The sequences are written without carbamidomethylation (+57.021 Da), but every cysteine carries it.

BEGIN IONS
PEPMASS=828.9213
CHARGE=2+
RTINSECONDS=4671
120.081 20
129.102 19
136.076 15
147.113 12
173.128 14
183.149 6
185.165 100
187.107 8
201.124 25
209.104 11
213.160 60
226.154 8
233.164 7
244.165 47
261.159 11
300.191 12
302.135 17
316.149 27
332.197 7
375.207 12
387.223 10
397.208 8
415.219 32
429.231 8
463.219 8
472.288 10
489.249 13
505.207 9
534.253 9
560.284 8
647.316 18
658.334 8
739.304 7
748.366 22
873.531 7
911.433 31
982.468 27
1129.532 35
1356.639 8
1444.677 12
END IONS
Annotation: 147.113 y1 +K, 244.165 y2 +P, 375.207 y3 +M, 489.249 y4 +N, 560.284 y5 +A, 647.316 y6 +S, 748.366 y7 +T, 911.433 y8 +Y, 982.468 y9 +A, 1129.532 y10 +F, 1444.677 y13 +SDI, 213.160 b2 +IV, 300.191 b3 +S, 415.219 b4 +D, 129.102 y1-H2O, 226.154 y2-H2O, 397.208 b4-H2O, 185.165 a2, 387.223 a4, 187.107 internal VS, 233.164 internal IF-CO, 261.159 internal IF, 302.135 internal VSD, 316.149 internal SDI, 332.197 internal IFA, 463.219 internal SDIF, 120.081 immonium F, 136.076 immonium Y
Match: IVSDIFAYTSANMPK
Estimated probability: 99%
Elemental formula: C75H117N17O23S
Calculated monoisotopic mass: 1655.8229 Da
Bonds covered: 13 of 14
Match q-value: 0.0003
Stretches of unproven order: I1-V2

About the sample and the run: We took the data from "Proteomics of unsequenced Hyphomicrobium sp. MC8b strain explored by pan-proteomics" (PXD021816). Derived from Hyphomicrobium sp. MC8b. Differential label-free shotgun proteomics of the unsequenced dichloromethane-degrading bacterium Hyphomicrobium sp. MC8b grown with dichloromethane or methanol as sole carbon source (five biological replicates each in the study), searched against a pan-proteome database of 13 Hyphomicrobium genomes. The aim was to identify proteins needed for dichloromethane degradation, notably the DcmA dehalogenase. Conditions of this sample: strain: MC8b; material: cells; medium: mineral minimal medium; time: exponential phase; genome: PRJEB40967. Protease for the digest: trypsin. MS/MS acquired on Q Exactive HF.